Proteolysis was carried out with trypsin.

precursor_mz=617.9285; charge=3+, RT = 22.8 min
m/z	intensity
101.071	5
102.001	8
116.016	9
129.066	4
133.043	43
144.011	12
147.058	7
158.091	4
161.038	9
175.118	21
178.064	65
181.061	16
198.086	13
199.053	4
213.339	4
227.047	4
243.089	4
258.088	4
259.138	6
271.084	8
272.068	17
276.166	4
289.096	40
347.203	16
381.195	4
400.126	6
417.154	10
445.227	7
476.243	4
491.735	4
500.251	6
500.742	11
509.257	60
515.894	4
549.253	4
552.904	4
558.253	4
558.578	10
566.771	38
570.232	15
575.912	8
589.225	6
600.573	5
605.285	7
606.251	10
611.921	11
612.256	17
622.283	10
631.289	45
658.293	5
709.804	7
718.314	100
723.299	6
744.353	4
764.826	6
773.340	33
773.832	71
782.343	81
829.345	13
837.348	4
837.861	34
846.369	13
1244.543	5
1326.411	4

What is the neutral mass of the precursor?
Using (m/z − 1.00728) × 3, the mass is 1850.764 Da.

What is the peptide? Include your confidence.
C[+57.0215]QQC[+71.0371]EDQQREEATR 0.90

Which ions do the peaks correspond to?
y11(2+): 718.31
y12(2+): 782.34
y12-NH3(2+): 773.83
y8(2+): 509.26
y10(2+): 631.29
a1: 133.04
b2: 289.10
y9(2+): 566.77
y13-NH3(2+): 837.86
y12-H2O(2+): 773.34
y1: 175.12
precursor-NH3(3+): 612.26
b2-NH3: 272.07
y3: 347.20
y13(2+): 846.37
y8-NH3(2+): 500.74
precursor-H2O(3+): 611.92
y10-H2O(2+): 622.28
b3: 417.15
b2-H2O: 271.08
y11-NH3(2+): 709.80
y7(2+): 445.23
y5: 605.29
b3-NH3: 400.13
y8-H2O(2+): 500.25
y2-NH3: 259.14
y10-NH3: 1244.54
immonium Q: 101.07
y6-NH3: 744.35
y4: 476.24
y6(2+): 381.20
y9-NH3(2+): 558.25
y2: 276.17
y1-NH3: 158.09

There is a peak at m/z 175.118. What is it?
The peak at m/z 175.118 is y1: the last residue (R), charge 1+.

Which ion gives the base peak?
At m/z 718.314 the ion is y11(2+), which denotes the last 11 residues (CEDQQREEATR), charge 2+.

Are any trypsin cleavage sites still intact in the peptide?
1 missed, following R9.

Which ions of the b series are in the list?
b2 and b3.